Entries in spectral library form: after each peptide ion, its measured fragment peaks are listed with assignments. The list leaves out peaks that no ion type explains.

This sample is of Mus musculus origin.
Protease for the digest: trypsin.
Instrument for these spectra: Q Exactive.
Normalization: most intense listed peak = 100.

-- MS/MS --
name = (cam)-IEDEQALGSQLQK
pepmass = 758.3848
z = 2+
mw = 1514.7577
143.118 <100> = a1
147.113 <6> = y1
242.150 <3> = int. QL
257.161 <3> = y2-H2O
258.145 <9> = y2-NH3
272.161 <47> = a2
275.172 <8> = y2
300.156 <26> = b2
373.136 <8> = int. DEQ
386.204 <9> = int. LGSQ
388.256 <13> = y3
415.184 <21> = b3
444.173 <7> = int. DEQA
499.289 <6> = y4-NH3
516.316 <3> = y4
544.226 <11> = b4
603.349 <13> = y5
660.369 <53> = y6
672.284 <13> = b5
743.322 <29> = b6
773.453 <29> = y7
844.491 <33> = y8
955.521 <14> = y9-NH3
972.554 <12> = y9
1083.582 <6> = y10-H2O
1101.592 <13> = y10
1216.619 <36> = y11
1327.655 <10> = y12-H2O
1345.667 <18> = y12
Est. probability: 0.85

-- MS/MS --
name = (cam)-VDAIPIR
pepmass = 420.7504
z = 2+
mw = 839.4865
158.093 <2> = y1-NH3
175.119 <30> = y1
183.150 <14> = int. IP-CO
211.144 <7> = int. IP
244.130 <10> = a2
272.124 <29> = b2
288.203 <2> = y2
343.161 <16> = b3
367.245 <2> = y3-H2O
368.229 <44> = y3-NH3
385.256 <68> = y3
481.316 <2> = y4-NH3
498.340 <19> = y4
569.378 <100> = y5
667.382 <2> = y6-NH3
684.404 <99> = y6
Est. probability: 0.90

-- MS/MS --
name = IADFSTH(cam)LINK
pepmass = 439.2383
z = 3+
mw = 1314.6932
130.087 <63> = y1-NH3
147.113 <68> = y1
157.134 <93> = a2
244.130 <30> = y2-NH3
261.156 <87> = y2
383.168 <48> = int. STH(cam)
487.327 <27> = y4
496.254 <75> = int. STH(cam)L
508.782 <58> = y8++
530.237 <25> = int. FSTH(cam)
566.294 <58> = y9++
681.409 <27> = y5
829.387 <61> = b7
869.486 <100> = y7
Est. probability: 0.90